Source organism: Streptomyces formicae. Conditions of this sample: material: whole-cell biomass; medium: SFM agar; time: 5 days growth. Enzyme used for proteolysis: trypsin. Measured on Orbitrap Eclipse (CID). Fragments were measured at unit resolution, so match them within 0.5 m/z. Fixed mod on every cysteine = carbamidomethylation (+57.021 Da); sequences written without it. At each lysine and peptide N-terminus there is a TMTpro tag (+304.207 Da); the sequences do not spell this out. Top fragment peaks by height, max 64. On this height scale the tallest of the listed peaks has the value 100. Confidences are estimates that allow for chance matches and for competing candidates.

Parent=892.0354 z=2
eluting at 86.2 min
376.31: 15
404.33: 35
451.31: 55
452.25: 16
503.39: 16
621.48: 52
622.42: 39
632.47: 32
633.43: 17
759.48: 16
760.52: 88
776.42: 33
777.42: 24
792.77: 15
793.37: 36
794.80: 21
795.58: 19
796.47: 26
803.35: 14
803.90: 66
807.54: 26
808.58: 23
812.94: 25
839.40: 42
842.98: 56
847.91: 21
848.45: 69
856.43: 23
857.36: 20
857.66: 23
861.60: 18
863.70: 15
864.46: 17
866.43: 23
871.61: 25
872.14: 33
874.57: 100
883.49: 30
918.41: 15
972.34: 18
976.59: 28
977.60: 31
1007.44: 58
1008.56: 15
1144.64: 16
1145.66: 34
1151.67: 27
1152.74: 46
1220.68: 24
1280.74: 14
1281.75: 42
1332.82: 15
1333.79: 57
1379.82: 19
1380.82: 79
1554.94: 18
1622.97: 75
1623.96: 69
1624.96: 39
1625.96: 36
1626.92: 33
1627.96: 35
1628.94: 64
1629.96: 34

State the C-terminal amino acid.
K, lysine.

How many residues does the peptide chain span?
Residue count: 11.

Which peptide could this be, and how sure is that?
VVEGSLSWGLK
Confidence: 0.99
Alternative assignments: none close

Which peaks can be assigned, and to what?
376.31 a1, 404.33 b1, 451.31 y1, 452.25 y1 iso1, 503.39 b2, 621.48 y3, 632.47 b3, 633.43 b3 iso1, 776.42 b5, 807.54 y4, 871.61 b6-H2O, 976.59 b7, 1007.44 y6, 1008.56 y6 iso1, 1144.64 b8-H2O, 1151.67 y8, 1280.74 y9, 1332.82 b10, 1379.82 y10